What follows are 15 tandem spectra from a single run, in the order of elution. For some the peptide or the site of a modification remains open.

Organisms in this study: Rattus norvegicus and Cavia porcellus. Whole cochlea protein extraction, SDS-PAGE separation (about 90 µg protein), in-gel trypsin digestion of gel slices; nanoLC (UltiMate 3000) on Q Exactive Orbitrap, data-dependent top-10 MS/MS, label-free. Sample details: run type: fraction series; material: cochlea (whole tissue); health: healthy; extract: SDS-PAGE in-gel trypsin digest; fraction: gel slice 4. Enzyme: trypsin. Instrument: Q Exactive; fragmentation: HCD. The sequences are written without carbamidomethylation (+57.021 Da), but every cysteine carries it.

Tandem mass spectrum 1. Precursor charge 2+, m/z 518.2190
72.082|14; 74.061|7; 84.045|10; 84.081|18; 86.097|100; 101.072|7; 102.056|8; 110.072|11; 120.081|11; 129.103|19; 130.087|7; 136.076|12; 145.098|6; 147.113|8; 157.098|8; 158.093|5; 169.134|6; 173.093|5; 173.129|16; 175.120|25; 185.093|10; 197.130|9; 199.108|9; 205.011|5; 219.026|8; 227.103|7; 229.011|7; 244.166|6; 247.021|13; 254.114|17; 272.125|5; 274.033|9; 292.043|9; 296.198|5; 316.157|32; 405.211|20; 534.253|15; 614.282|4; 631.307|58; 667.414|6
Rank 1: not identified

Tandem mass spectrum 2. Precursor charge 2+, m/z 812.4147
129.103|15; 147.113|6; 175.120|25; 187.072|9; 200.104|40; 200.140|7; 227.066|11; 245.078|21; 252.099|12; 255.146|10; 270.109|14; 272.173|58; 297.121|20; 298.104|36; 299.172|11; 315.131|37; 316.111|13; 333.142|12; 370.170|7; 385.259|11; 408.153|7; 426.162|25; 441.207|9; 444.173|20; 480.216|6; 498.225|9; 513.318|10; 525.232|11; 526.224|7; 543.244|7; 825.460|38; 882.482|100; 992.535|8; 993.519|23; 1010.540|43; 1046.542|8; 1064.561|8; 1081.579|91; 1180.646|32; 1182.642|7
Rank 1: ESPSPAAM(ox)QPVQLPR - 65%
Peak annotations:
129.103|15 (?); 147.113|6 (?); 175.120|25 (y1); 187.072|9 (?); 200.104|40 (?); 200.140|7 (?); 227.066|11 (?); 245.078|21 (?); 252.099|12 (?); 255.146|10 (y2-NH3); 270.109|14 (?); 272.173|58 (y2); 297.121|20 (?); 298.104|36 (?); 299.172|11 (?); 315.131|37 (?); 316.111|13 (?); 333.142|12 (?); 370.170|7 (?); 385.259|11 (y3); 408.153|7 (?); 426.162|25 (?); 441.207|9 (?); 444.173|20 (?); 480.216|6 (b5-H2O); 498.225|9 (b5); 513.318|10 (y4); 525.232|11 (?); 526.224|7 (?); 543.244|7 (?); 825.460|38 (?); 882.482|100 (?); 992.535|8 (?); 993.519|23 (?); 1010.540|43 (?); 1046.542|8 (?); 1064.561|8 (?); 1081.579|91 (?); 1180.646|32 (?); 1182.642|7 (?)

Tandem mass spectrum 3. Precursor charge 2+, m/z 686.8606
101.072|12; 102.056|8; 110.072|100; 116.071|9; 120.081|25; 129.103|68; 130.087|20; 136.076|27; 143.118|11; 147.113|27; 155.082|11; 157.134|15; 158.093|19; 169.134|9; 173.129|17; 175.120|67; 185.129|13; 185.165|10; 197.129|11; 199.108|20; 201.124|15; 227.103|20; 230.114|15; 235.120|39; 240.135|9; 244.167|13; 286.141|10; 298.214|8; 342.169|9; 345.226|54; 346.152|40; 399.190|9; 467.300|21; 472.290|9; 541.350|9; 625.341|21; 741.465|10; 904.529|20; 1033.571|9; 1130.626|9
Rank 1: no peptide assigned

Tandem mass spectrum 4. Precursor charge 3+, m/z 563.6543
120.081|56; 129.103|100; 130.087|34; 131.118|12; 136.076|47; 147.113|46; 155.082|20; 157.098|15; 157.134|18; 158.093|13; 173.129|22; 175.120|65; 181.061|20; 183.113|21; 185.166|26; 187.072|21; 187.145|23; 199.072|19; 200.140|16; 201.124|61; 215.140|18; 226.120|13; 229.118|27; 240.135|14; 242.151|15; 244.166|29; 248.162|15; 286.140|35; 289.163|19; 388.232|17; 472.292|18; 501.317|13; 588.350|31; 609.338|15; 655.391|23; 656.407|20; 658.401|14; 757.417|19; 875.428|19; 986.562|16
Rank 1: unassigned

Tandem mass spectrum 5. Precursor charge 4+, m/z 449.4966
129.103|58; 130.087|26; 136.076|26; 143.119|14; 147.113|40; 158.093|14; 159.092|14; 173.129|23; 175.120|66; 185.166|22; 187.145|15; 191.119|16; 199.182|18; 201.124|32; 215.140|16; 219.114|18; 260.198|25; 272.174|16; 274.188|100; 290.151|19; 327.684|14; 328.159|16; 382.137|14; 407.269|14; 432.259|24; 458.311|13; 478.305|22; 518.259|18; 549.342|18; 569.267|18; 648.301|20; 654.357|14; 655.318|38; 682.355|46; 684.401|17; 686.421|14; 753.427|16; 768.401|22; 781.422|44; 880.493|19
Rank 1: FPDREALVVLHEDVR - 90%
Matched intensity: 37% | Bond coverage: 5 of 14
Peak annotations:
129.103|58 (?); 130.087|26 (?); 136.076|26 (?); 143.119|14 (?); 147.113|40 (?); 158.093|14 (y1-NH3); 159.092|14 (?); 173.129|23 (?); 175.120|66 (y1); 185.166|22 (?); 187.145|15 (?); 191.119|16 (?); 199.182|18 (?); 201.124|32 (?); 215.140|16 (?); 219.114|18 (y5^3); 260.198|25 (?); 272.174|16 (?); 274.188|100 (y2); 290.151|19 (?); 327.684|14 (?); 328.159|16 (y5^2); 382.137|14 (internal HED); 407.269|14 (?); 432.259|24 (?); 458.311|13 (?); 478.305|22 (?); 518.259|18 (y4); 549.342|18 (?); 569.267|18 (internal PDREA); 648.301|20 (?); 654.357|14 (?); 655.318|38 (y5); 682.355|46 (internal PDREAL); 684.401|17 (?); 686.421|14 (?); 753.427|16 (?); 768.401|22 (y6); 781.422|44 (?); 880.493|19 (?)

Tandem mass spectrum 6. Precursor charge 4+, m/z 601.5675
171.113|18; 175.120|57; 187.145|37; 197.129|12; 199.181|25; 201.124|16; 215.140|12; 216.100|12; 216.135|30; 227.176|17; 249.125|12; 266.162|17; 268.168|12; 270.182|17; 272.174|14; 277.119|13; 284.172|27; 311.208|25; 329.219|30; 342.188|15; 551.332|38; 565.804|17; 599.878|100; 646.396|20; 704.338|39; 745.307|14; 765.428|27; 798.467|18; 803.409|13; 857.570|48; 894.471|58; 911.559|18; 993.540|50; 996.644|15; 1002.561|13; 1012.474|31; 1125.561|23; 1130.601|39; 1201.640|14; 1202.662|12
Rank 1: SKLPGITADGREDLFVSDAFHK - 60%
Peak annotations:
171.113|18 (?); 175.120|57 (?); 187.145|37 (?); 197.129|12 (?); 199.181|25 (?); 201.124|16 (?); 215.140|12 (?); 216.100|12 (?); 216.135|30 (b2); 227.176|17 (?); 249.125|12 (?); 266.162|17 (y2-H2O); 268.168|12 (?); 270.182|17 (?); 272.174|14 (?); 277.119|13 (?); 284.172|27 (y2); 311.208|25 (b3-H2O); 329.219|30 (b3); 342.188|15 (?); 551.332|38 (?); 565.804|17 (?); 599.878|100 (?); 646.396|20 (?); 704.338|39 (y6); 745.307|14 (?); 765.428|27 (?); 798.467|18 (?); 803.409|13 (y7); 857.570|48 (?); 894.471|58 (?); 911.559|18 (?); 993.540|50 (?); 996.644|15 (?); 1002.561|13 (?); 1012.474|31 (?); 1125.561|23 (?); 1130.601|39 (?); 1201.640|14 (?); 1202.662|12 (?)

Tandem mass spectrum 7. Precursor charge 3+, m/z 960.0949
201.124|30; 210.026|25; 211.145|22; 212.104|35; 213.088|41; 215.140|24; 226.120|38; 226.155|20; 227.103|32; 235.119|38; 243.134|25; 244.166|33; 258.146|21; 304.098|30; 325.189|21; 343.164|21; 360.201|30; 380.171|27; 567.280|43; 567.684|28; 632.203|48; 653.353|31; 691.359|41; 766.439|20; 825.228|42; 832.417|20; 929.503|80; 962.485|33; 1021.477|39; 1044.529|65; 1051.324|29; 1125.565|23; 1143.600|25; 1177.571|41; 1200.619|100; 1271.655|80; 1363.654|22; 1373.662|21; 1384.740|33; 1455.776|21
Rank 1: no reliable match

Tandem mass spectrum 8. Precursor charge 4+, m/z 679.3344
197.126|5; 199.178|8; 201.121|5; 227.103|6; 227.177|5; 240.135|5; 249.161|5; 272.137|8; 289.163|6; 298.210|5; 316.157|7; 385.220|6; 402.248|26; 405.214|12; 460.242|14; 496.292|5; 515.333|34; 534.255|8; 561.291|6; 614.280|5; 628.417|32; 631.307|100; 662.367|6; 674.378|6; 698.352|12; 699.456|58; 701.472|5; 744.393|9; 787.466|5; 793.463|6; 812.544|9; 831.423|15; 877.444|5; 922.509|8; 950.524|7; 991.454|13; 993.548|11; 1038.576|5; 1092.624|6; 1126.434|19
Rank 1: not identified

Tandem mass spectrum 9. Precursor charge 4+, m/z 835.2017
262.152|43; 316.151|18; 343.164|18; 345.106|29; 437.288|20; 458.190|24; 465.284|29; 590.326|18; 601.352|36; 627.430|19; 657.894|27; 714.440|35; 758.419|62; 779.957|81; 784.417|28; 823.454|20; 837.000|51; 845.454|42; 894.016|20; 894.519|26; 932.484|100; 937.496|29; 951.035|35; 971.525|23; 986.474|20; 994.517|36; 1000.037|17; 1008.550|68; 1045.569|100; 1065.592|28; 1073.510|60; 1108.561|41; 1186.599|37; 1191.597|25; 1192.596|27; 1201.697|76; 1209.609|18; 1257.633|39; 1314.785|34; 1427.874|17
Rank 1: LTDVGSVKRVTSGQSLGSLTAASVESMESLSLK - 30%
Peak annotations:
262.152|43 (?); 316.151|18 (?); 343.164|18 (?); 345.106|29 (?); 437.288|20 (?); 458.190|24 (?); 465.284|29 (?); 590.326|18 (?); 601.352|36 (?); 627.430|19 (?); 657.894|27 (?); 714.440|35 (?); 758.419|62 (b15^2); 779.957|81 (?); 784.417|28 (?); 823.454|20 (?); 837.000|51 (?); 845.454|42 (?); 894.016|20 (?); 894.519|26 (?); 932.484|100 (?); 937.496|29 (?); 951.035|35 (?); 971.525|23 (?); 986.474|20 (?); 994.517|36 (?); 1000.037|17 (?); 1008.550|68 (?); 1045.569|100 (?); 1065.592|28 (?); 1073.510|60 (?); 1108.561|41 (?); 1186.599|37 (?); 1191.597|25 (y24^2); 1192.596|27 (y11-NH3); 1201.697|76 (?); 1209.609|18 (y11); 1257.633|39 (b26-NH3^2); 1314.785|34 (?); 1427.874|17 (?)

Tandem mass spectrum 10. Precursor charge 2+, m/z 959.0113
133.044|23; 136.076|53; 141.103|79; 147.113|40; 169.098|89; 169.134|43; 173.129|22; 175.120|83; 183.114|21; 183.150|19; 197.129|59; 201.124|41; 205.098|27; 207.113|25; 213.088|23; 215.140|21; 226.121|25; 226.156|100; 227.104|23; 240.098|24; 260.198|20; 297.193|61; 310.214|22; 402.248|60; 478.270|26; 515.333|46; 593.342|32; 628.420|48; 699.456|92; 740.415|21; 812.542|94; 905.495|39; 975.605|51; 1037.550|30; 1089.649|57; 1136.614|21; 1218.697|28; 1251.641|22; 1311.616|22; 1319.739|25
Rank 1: none found

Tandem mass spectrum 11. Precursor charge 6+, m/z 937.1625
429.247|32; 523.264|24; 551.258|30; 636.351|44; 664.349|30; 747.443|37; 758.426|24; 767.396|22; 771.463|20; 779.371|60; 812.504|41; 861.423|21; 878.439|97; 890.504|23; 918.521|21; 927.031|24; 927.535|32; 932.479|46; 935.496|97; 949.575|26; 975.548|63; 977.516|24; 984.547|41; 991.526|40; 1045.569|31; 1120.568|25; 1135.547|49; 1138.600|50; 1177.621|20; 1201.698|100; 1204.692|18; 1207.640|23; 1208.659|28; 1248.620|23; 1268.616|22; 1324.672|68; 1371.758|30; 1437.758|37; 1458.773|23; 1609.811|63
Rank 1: unassigned

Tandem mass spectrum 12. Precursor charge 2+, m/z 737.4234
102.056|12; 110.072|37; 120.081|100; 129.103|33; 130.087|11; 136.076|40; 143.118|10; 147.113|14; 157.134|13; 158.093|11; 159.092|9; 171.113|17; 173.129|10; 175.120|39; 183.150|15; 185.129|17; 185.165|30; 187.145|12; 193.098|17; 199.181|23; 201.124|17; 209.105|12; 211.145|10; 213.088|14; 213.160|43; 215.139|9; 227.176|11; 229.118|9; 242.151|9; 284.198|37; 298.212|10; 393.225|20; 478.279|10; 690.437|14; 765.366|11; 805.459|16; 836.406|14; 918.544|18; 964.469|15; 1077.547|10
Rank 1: VLALIQAWADAFR - 95%
Matched intensity: 54% | Bond coverage: 8 of 12
Peak annotations:
102.056|12 (?); 110.072|37 (?); 120.081|100 (imm. F); 129.103|33 (?); 130.087|11 (?); 136.076|40 (?); 143.118|10 (?); 147.113|14 (?); 157.134|13 (internal LA-CO); 158.093|11 (y1-NH3); 159.092|9 (imm. W); 171.113|17 (?); 173.129|10 (?); 175.120|39 (y1); 183.150|15 (?); 185.129|17 (internal LA); 185.165|30 (a2); 187.145|12 (?); 193.098|17 (?); 199.181|23 (internal LI-CO); 201.124|17 (?); 209.105|12 (?); 211.145|10 (?); 213.088|14 (?); 213.160|43 (b2); 215.139|9 (?); 227.176|11 (internal LI); 229.118|9 (?); 242.151|9 (internal IQ); 284.198|37 (b3); 298.212|10 (internal LAL); 393.225|20 (y3); 478.279|10 (?); 690.437|14 (?); 765.366|11 (y6); 805.459|16 (?); 836.406|14 (y7); 918.544|18 (?); 964.469|15 (y8); 1077.547|10 (y9)

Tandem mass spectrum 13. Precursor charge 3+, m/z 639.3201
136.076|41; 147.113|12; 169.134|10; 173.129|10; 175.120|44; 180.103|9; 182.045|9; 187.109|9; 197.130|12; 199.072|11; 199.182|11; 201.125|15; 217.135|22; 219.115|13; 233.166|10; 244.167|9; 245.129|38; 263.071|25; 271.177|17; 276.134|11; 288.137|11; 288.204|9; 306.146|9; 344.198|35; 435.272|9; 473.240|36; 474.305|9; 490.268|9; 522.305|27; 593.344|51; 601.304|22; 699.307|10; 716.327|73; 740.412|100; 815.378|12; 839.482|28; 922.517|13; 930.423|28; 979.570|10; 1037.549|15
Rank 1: unassigned

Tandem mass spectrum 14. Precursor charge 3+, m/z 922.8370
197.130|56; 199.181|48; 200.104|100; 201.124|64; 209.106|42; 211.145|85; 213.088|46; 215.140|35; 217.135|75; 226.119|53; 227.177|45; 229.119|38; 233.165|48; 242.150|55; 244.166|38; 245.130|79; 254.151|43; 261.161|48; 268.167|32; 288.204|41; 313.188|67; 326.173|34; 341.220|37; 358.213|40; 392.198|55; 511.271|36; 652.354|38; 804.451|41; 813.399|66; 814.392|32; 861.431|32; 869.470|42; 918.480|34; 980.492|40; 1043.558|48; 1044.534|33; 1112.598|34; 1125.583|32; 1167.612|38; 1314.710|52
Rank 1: no peptide assigned

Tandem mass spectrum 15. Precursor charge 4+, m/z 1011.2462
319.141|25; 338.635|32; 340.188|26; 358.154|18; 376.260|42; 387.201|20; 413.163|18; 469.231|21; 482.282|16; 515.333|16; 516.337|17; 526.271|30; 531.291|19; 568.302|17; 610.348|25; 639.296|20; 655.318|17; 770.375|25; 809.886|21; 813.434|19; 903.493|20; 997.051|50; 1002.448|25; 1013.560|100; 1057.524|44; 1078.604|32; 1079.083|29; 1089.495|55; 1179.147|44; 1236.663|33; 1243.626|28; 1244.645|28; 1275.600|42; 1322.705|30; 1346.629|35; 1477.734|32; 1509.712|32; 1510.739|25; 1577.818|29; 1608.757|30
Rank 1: unknown